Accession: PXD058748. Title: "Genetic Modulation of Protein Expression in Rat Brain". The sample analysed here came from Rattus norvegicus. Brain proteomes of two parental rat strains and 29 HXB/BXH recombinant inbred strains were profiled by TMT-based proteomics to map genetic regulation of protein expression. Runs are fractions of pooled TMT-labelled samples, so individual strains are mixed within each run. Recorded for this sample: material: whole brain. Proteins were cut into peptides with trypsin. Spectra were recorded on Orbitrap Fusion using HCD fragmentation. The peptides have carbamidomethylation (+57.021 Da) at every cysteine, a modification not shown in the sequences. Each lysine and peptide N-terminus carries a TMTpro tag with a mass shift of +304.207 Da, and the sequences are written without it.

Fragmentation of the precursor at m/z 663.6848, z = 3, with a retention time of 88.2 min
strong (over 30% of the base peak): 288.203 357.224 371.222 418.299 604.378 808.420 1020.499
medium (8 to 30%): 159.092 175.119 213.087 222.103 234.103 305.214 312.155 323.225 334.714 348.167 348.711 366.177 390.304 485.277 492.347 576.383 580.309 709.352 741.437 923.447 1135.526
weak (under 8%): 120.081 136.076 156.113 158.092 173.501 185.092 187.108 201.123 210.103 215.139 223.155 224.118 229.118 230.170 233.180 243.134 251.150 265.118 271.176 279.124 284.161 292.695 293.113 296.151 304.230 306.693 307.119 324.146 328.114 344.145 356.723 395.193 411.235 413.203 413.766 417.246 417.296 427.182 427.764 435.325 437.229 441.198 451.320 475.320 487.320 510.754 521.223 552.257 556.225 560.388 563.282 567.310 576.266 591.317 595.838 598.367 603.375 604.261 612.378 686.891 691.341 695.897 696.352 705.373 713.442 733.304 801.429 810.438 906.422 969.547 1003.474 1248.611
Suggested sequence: LWHLDPDVEYEIR, 0.99
Error: -0.1 ppm | Explained intensity: 65% | Bonds covered: 12 of 12 | Species: Rattus norvegicus | Neutral mass: 1988.033 Da | Stretches of unproven order: none
Marked peaks:
Y immonium: 136.08
y1-NH3: 158.09
W immonium: 159.09
y1: 175.12
int(DP-CO): 185.09
int(LD-CO): 201.12
int(DP): 213.09
int(EI-CO): 215.14
int(HL-CO): 223.16
int(LD): 229.12
int(EI): 243.13
int(HL): 251.15
int(EY-CO): 265.12
y2-NH3: 271.18
y2: 288.20
int(EY): 293.11
int(WH-CO): 296.15
whole tag: 305.21
int(PDV): 312.16
int(WH): 324.15
int(DPD): 328.11
int(DVE): 344.15
int(HLD): 366.18
b3^2+: 371.22
a1: 390.30
y3: 417.25
b1: 418.30
int(DPDV): 427.18
b4^2+: 427.76
int(WHL): 437.23
int(LDPD): 441.20
b5^2+: 485.28
y8^2+: 510.75
int(VEYE): 521.22
int(WHLD): 552.26
y4-NH3: 563.28
a2: 576.38
y4: 580.31
b7^2+: 591.32
int(PDVEY): 604.26
b2: 604.38
y5-H2O: 691.34
b9^2+: 705.37
y5: 709.35
a3: 713.44
int(PDVEYE): 733.30
b3: 741.44
y6: 808.42
y7-NH3: 906.42
y7: 923.45
b5: 969.55
y8-NH3: 1003.47
y8: 1020.50
y9: 1135.53
y10: 1248.61